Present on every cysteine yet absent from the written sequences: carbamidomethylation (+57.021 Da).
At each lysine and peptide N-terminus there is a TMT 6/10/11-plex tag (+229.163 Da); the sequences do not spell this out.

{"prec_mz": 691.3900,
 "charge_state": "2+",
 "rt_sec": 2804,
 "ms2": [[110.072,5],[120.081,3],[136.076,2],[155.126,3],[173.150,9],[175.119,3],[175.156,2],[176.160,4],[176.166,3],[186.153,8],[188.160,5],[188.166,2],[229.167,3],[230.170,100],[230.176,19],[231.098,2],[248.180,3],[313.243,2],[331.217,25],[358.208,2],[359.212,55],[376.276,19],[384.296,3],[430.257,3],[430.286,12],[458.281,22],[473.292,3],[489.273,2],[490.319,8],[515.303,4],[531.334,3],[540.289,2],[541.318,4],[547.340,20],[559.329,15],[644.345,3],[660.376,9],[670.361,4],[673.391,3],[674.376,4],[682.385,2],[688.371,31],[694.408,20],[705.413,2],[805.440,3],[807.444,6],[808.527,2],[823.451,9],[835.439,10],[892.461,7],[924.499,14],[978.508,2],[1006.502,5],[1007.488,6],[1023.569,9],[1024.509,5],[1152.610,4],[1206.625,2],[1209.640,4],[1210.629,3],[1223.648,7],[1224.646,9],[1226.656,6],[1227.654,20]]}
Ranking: {"EVTEFGNK": 0.99}
PTMs: only the fixed ones
Formula: C56[13C]8H102N12[15N]2O19
Theoretical neutral mass: 1380.7655 Da
Error: -0.0 ppm
Intensity explained: 71%
Backbone bonds with an ion: 7 of 7
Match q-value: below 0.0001
Source protein: Prostaglandin E synthase 2 (PTGES2, Q9H7Z7)
Residues: 201-208
Residues the ladder does not order: none
Peak annotations:
230.170	cleaved tag
359.212	b1
688.371	b4
331.217	a1
458.281	b2
694.408	y4
547.340	y3
376.276	y1
559.329	b3
924.499	y6
430.286	a2
835.439	b5
660.376	a4
1023.569	y7
823.451	y5
490.319	y2
892.461	b6
807.444	a5
1006.502	b7
670.361	b4-18
541.318	b3-18
120.081	imm. F
531.334	a3
473.292	y2-17
805.440	y5-18
682.385	p-18^2
231.098	TE internal
978.508	a7

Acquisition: Species of origin: Homo sapiens. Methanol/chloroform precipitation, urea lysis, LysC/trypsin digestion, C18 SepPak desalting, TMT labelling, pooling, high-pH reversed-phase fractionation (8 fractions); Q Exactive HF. Sample conditions: run type: fraction series; material: cells; fraction: 3. The protease here was trypsin. Instrument used: Q Exactive HF. Fragmentation used: HCD.